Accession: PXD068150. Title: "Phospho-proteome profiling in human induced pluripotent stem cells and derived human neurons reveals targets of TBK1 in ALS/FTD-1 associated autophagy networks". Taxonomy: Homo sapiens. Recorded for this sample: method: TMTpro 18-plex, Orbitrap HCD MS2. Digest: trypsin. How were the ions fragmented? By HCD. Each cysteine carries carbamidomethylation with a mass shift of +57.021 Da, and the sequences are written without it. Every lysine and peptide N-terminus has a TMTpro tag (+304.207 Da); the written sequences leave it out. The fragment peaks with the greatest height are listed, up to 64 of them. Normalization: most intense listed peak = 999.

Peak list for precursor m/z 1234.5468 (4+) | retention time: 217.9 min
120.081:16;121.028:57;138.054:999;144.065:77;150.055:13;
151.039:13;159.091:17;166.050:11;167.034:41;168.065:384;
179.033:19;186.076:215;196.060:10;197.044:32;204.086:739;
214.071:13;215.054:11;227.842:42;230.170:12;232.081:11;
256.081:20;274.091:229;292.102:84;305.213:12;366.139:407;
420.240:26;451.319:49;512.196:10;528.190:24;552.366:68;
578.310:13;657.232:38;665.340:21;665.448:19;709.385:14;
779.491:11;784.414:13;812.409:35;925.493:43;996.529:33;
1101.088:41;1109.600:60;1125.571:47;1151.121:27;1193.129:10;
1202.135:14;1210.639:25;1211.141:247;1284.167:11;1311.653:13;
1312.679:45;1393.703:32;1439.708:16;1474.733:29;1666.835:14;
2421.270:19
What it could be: {"DASSFLAEWQN(HexNAc5Hex6Fuc1NeuAc2)ITK as its M+1 isotope": "90%"}
Modifications: an N-glycan of composition HexNAc5Hex6Fuc1NeuAc2 on N11
Calculated monoisotopic mass: 4933.1552 Da
Matched intensity: 90%
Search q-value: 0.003
Protein match: Amino acid transporter heavy chain SLC3A2 (SLC3A2, P08195)
Position in protein: 355-368
Organism: Homo sapiens
Precursor neutral mass: 4934.158 Da (M+1 peak)
Order taken from the database: A2-S3
Labelled peaks: 138.054: oxonium HexNAc fragment; 204.086: oxonium HexNAc; 366.139: oxonium HexHexNAc; 168.065: oxonium HexNAc-2H2O; 1211.141: Y1++; 274.091: oxonium NeuAc-H2O; 186.076: oxonium HexNAc-H2O; 292.102: oxonium NeuAc; 144.065: oxonium HexNAc fragment; 552.366: y(2)+; 1109.600: Y0++; 451.319: y(1)+; 1125.571: b(8)+; 1312.679: Y2++; 925.493: b(6)+; 657.232: oxonium HexHexNAcNeuAc; 812.409: b(5)+; 996.529: b(7)+; 1393.703: Y3++; 1474.733: Y4++; 420.240: b(1)+; 528.190: oxonium Hex2HexNAc; 665.340: b(4)+; 665.448: y(3)+; 2421.270: Y1+; 159.091: Imm-W; 1439.708: b(10)+; 120.081: Imm-F; 1666.835: b(12)+; 784.414: a(5)+; 578.310: b(3)+; 1311.653: b(9)+; 305.213: tag ion; 1284.167: Y1+Fuc++; 779.491: y(4)+; 512.196: oxonium HexHexNAcFuc